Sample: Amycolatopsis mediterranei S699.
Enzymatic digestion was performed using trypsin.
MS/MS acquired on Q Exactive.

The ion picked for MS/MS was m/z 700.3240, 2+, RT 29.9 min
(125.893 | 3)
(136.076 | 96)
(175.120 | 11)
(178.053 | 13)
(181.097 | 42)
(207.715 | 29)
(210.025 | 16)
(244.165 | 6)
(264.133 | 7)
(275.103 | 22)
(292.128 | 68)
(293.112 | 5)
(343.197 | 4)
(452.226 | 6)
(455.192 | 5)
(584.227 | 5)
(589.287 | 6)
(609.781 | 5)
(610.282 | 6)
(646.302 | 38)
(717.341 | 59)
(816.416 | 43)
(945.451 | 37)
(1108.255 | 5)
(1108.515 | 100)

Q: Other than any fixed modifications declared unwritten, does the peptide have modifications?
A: No, nothing to report.

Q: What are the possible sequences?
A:
1. YQYEVAGHNYR (confidence 0.99)

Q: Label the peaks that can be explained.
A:
175.120	y1
452.226	y3
589.287	y4
646.302	y5
717.341	y6
816.416	y7
945.451	y8
1108.515	y9
292.128	b2
455.192	b3
584.227	b4
609.781	y10-H2O(2+)
610.282	y10-NH3(2+)
275.103	b2-NH3
264.133	a2
293.112	internal YE
136.076	Imm-Y

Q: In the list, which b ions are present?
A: b2, b3 and b4.

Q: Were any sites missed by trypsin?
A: No missed sites.